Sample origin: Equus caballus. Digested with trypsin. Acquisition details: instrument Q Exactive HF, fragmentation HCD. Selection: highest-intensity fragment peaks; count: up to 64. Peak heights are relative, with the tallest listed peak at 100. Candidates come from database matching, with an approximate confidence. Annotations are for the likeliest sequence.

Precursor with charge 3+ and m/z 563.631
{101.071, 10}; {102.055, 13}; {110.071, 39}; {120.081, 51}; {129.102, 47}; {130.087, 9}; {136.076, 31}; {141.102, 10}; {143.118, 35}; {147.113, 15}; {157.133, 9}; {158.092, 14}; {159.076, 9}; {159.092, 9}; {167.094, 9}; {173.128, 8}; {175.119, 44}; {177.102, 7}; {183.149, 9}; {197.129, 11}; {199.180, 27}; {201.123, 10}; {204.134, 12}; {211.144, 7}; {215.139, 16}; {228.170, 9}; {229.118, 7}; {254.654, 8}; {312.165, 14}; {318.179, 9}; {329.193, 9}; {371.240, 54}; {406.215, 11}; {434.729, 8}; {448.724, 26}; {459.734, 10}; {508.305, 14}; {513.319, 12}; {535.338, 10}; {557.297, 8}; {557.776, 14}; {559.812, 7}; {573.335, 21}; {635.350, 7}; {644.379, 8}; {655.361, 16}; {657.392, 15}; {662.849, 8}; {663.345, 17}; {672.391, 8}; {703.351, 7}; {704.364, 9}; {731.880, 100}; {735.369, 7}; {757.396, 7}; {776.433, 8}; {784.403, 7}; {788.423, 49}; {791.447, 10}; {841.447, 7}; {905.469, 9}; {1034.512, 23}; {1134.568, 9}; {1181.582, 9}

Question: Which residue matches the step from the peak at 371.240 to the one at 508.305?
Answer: The residue mass of histidine (H) is 137.059, which matches the gap of 137.065.

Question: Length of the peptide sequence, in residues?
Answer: It contains 13 residues.

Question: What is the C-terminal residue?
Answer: The residue is arginine (R).

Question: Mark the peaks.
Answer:
  175.119 y1
  371.240 y3
  508.305 y4
  254.654 y4^2
  655.361 y5
  784.403 y6
  663.345 b5
  776.433 b6
  905.469 b7
  1034.512 b8
  1181.582 b9
  158.092 y1-17
  448.724 y7-17^2
  704.364 y11-17^2
  635.350 a5
  102.055 immonium E
  110.071 immonium H
  120.081 immonium F
  136.076 immonium Y

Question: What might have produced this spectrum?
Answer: TYREILEEFHPVR
Probability correct: 99%

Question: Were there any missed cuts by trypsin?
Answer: The number of missed sites is 1: after R3.

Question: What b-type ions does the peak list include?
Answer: b5, b6, b7, b8 and b9.

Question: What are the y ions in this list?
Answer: y1, y3, y4, y5 and y6.

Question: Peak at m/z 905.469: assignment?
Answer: The ion at m/z 905.469 is b7, corresponding to the first 7 residues (TYREILE), charge 1+.